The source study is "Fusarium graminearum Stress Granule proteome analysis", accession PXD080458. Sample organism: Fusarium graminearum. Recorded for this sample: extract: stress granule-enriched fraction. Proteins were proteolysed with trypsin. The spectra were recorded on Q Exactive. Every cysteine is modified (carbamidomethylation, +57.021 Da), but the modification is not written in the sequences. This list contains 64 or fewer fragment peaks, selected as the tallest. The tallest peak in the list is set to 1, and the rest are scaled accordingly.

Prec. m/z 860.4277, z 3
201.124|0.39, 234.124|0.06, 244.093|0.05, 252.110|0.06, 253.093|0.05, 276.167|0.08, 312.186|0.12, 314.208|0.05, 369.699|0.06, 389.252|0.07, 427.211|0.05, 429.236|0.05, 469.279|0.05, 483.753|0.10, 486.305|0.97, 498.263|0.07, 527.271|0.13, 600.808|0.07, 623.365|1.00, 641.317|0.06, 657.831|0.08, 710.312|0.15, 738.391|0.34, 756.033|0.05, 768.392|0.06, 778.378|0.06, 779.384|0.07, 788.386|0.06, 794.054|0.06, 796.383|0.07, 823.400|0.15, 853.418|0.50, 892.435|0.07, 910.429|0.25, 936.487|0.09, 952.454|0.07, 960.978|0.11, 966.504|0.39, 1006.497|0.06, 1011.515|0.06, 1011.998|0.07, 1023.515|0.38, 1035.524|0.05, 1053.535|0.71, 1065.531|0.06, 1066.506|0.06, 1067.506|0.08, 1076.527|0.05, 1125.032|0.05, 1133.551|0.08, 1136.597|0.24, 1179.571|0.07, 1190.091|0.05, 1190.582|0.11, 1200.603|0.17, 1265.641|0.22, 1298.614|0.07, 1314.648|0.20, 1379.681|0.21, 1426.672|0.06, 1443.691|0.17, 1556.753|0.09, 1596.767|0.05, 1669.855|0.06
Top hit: SLLDETHNLLENFSLDDHPLTR
Confidence in the match: 99%
Other contenders: none in contention
Elemental formula: C112H175N31O39
Monoisotopic mass: 2578.2663 Da
Error: -2.0 ppm
Matched intensity: 85%
Backbone bonds with an ion: 19 of 21
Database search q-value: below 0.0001
Source protein: Phytanoyl-CoA dioxygenase domain-containing protein 1 (FUG_LOCUS35034, A0A2H3G328)
Measured neutral mass: 2578.261 Da
Residues the ladder does not order: S1-L2, T21-R22
Fragment matches:
201.124|0.39 "b2", 234.124|0.06 "n/a", 244.093|0.05 "int. EN", 252.110|0.06 "int. HN", 253.093|0.05 "int. DH", 276.167|0.08 "y2", 312.186|0.12 "y5^2+", 314.208|0.05 "b3", 369.699|0.06 "y6^2+", 389.252|0.07 "y3", 427.211|0.05 "y7^2+", 429.236|0.05 "b4", 469.279|0.05 "y4-NH3", 483.753|0.10 "y8^2+", 486.305|0.97 "y4", 498.263|0.07 "n/a", 527.271|0.13 "y9^2+", 600.808|0.07 "y10^2+", 623.365|1.00 "y5", 641.317|0.06 "b6-H2O", 657.831|0.08 "y11^2+", 710.312|0.15 "n/a", 738.391|0.34 "y6", 756.033|0.05 "y19^3+", 768.392|0.06 "a7", 778.378|0.06 "b7-H2O", 779.384|0.07 "n/a", 788.386|0.06 "n/a", 794.054|0.06 "n/a", 796.383|0.07 "b7", 823.400|0.15 "n/a", 853.418|0.50 "y7", 892.435|0.07 "n/a", 910.429|0.25 "b8", 936.487|0.09 "n/a", 952.454|0.07 "n/a", 960.978|0.11 "y16^2+", 966.504|0.39 "y8", 1006.497|0.06 "n/a", 1011.515|0.06 "y17^2+", 1011.998|0.07 "n/a", 1023.515|0.38 "b9", 1035.524|0.05 "y9-H2O", 1053.535|0.71 "y9", 1065.531|0.06 "n/a", 1066.506|0.06 "n/a", 1067.506|0.08 "y18-NH3^2+", 1076.527|0.05 "n/a", 1125.032|0.05 "y19-NH3^2+", 1133.551|0.08 "y19^2+", 1136.597|0.24 "b10", 1179.571|0.07 "n/a", 1190.091|0.05 "y20^2+", 1190.582|0.11 "n/a", 1200.603|0.17 "y10", 1265.641|0.22 "b11", 1298.614|0.07 "n/a", 1314.648|0.20 "y11", 1379.681|0.21 "b12", 1426.672|0.06 "y12-NH3", 1443.691|0.17 "y12", 1556.753|0.09 "n/a", 1596.767|0.05 "b14-NH3", 1669.855|0.06 "y14"